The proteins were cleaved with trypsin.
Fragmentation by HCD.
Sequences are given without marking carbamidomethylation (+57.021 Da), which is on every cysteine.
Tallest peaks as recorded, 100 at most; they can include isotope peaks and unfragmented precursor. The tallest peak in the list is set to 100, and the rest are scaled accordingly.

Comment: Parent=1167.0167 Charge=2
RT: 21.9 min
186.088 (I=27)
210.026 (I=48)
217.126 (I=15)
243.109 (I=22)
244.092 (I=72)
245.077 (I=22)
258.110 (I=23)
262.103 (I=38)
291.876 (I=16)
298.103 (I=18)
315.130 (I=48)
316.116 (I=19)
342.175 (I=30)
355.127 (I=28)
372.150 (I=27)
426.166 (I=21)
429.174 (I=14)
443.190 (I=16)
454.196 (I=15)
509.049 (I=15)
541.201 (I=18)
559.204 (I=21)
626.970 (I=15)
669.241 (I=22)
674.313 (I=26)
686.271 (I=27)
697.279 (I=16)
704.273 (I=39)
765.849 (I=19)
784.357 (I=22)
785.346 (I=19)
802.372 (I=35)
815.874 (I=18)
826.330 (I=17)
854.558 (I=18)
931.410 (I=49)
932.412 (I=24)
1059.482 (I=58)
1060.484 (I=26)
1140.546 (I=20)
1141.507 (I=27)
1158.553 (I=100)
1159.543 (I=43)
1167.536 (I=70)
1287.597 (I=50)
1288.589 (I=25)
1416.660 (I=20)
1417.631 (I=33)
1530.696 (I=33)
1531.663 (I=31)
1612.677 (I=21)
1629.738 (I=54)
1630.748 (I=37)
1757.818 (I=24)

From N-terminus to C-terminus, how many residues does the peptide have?
A total of 20 residues.

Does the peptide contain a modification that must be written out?
No, nothing to report.

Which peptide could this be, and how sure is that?
VKMDAEQEQVEENVQNEANE, probability 99%

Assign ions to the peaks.
262.103 y_2 +NE, 704.273 y_6, 1531.663 y_13, 674.313 b_6, 802.372 b_7 +Q, 931.410 b_8 +E, 1059.482 b_9 +Q, 1158.553 b_10 +V, 1287.597 b_11 +E, 1416.660 b_12 +E, 1530.696 b_13 +N, 765.849 b_13++, 1629.738 b_14 +V, 1757.818 b_15 +Q, 244.092 y_2-H2O, 245.077 y_2-NH3, 315.130 y_3-H2O, 316.116 y_3-NH3, 559.204 y_5-NH3, 686.271 y_6-H2O, 784.357 b_7-H2O, 785.346 b_7-NH3, 1140.546 b_10-H2O, 1141.507 b_10-NH3, 186.088 int. AN, 243.109 int. QN, 258.110 int. EQ, 372.150 int. QNE, 429.174 int. NEAN, 443.190 int. QNEA, 932.412 b_8 iso1, 1060.484 b_9 iso1, 1630.748 b_14 iso1